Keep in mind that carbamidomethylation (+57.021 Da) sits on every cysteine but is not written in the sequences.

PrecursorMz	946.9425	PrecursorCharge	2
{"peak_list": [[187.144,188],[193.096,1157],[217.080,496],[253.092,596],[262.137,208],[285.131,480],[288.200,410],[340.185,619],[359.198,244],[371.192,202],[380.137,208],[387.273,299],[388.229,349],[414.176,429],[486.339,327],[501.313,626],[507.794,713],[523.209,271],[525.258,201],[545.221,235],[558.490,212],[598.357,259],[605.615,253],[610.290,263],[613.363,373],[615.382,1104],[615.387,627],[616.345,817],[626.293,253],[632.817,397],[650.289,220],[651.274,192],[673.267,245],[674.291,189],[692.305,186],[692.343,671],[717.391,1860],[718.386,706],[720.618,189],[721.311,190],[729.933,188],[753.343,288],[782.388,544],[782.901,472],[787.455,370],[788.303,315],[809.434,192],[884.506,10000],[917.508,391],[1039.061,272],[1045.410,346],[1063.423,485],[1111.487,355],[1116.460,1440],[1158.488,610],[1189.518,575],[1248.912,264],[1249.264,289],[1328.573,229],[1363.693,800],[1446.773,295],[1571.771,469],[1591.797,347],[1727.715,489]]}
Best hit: FHEMQDSTSITDLVNR
Probability: 0.99
PTMs: none; Calculated monoisotopic mass: 1891.8734 Da; Matched intensity: 21%; Bond coverage: 11 of 15; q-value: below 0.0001; Neutral mass: 1891.870 Da; Stretches of unproven order: F1-H2, S7-T8, V14-R16
Explained peaks: 388.229: y3, 501.313: y4, 616.345: y5, 717.391: y6, 917.508: y8, 285.131: b2, 414.176: b3, 545.221: b4, 673.267: b5, 788.303: b6, 1063.423: b9, 753.343: b13^2+, 1045.410: b9-H2O, 523.209: b9-H2O^2+, 1158.488: b10-H2O

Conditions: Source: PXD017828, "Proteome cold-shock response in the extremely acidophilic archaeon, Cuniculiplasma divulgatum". The biological material was derived from Cuniculiplasma divulgatum. Cells bead-beaten in ammonium bicarbonate with protease inhibitors; RapiGest denaturation, DTT/iodoacetamide, overnight trypsin digestion; glycophosphorylase B standard spiked; nanoACQUITY UPLC with SYNAPT G2-Si label-free quantification. Experimental condition: strain: S5 (JCM 30642T); material: cells; medium: modified DSMZ medium 88. The protein sample was treated with trypsin for digestion.